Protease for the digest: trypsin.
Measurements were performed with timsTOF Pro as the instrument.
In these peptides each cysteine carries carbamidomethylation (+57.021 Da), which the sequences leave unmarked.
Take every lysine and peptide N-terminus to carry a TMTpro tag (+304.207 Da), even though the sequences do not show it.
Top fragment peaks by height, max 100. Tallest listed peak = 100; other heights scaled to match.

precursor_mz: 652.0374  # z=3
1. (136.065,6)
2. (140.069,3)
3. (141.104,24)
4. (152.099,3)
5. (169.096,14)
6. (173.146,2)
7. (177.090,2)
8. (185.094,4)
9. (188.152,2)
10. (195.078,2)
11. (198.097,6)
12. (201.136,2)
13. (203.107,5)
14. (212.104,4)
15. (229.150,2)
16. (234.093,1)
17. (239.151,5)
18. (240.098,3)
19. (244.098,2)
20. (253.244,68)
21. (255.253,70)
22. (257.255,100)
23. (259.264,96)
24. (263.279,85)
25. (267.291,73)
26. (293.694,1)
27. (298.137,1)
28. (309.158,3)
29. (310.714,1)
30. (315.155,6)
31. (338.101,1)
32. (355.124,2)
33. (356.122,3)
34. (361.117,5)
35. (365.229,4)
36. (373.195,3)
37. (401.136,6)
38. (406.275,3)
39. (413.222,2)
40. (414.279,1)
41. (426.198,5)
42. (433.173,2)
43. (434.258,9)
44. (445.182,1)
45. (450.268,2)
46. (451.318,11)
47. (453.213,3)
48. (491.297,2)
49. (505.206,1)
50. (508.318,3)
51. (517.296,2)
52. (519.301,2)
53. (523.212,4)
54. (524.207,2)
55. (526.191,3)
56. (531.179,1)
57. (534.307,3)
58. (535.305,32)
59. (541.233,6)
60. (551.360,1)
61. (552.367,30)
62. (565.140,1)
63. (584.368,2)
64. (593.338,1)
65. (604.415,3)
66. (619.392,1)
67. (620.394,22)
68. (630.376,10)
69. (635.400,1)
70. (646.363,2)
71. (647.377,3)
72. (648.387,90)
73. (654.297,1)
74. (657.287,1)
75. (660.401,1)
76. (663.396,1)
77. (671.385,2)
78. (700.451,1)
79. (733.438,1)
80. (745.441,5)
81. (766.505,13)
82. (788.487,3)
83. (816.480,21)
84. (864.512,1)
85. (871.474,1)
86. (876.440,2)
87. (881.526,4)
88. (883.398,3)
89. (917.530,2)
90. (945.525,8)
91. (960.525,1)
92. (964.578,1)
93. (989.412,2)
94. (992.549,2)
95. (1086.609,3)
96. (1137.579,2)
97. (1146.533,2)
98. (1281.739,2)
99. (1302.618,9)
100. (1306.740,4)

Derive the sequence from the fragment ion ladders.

In neutral form, the 3+ precursor at m/z 652.0374 has a mass of 1953.090 Da.

y ladder as read from the C-terminus, with water plus a proton (19.018) as the base:
y1 451.318: +432.300 = K(+304.21)
y2 552.367: +101.049 = T
y4 766.505: +214.138 = a gap that fits L/I + T (order open)
y5 881.526: +115.021 = D
MH+ minus the last y ion: 1072.57 = a gap (residues unknown)

We read the b series from the N-terminus, starting from a proton (1.007):
b1 434.258: +433.251 = E with the terminal +304.21
b2 535.305: +101.047 = T
b3 648.387: +113.082 = L/I
b4 745.441: +97.054 = P
b5 816.480: +71.039 = A
b6 945.525: +129.045 = E

Between the cleavages of b 945.525 and y 881.526, by the precursor mass: 128.05 = Q

Combined: ETLPAEQD[214.138]TK. These steps give only the mass of each gap. Leu and Ile weigh the same, so both are written L.

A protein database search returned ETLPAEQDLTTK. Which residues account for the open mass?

LT weighs 214.132, for the gap of 214.138.
Its calculated mass is 1953.092 Da, and the precursor gives 1953.090.

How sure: 0.99
Peak identities:
451.32  y1
552.37  y2
766.51  y4
881.53  y5
434.26  b1
535.31  b2
648.39  b3
745.44  b4
816.48  b5
945.53  b6
635.40  y3-H2O
992.55  y6-NH3
517.30  b2-H2O
630.38  b3-H2O
620.39  a3
788.49  a5
917.53  a6
646.36  p-NH3³⁺
426.20  internal PAEQ